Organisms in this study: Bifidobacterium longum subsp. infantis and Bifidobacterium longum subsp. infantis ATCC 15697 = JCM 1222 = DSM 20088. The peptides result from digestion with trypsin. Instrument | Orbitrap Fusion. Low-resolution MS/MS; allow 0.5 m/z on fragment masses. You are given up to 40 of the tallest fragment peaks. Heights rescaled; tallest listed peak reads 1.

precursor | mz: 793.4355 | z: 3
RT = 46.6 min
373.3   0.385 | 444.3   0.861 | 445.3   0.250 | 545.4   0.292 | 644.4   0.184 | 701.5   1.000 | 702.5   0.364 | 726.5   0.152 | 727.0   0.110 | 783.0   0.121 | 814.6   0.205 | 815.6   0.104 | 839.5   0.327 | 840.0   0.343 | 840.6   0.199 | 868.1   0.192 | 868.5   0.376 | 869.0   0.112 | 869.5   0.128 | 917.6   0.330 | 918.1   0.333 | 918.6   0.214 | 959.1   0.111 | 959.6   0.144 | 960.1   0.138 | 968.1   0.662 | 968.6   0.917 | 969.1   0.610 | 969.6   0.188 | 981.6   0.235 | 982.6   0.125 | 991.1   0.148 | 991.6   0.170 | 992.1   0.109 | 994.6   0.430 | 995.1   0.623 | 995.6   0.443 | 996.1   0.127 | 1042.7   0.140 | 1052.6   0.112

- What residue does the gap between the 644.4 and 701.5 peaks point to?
  With a residue mass of 57.0, glycine (G) matches the gap of 57.1.

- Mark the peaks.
  373.3 (y3); 444.3 (y4); 545.4 (y5); 644.4 (y6); 701.5 (y7); 814.6 (y8); 1042.7 (y10); 868.5 (b8); 981.6 (b9); 1052.6 (b10); 726.5 (b14²⁺); 783.0 (b15²⁺); 839.5 (b16²⁺); 868.1 (b17²⁺); 917.6 (b18²⁺); 968.1 (b19²⁺); 959.1 (b19-H2O²⁺); 994.6 (b20-H2O²⁺); 445.3 (y4 iso1); 702.5 (y7 iso1); 815.6 (y8 iso1); 982.6 (b9 iso1)

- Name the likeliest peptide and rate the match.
  LNDAVQQVIANGLDLLGVTAPEK
Posterior probability: 0.99

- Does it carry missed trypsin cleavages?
  No site was missed.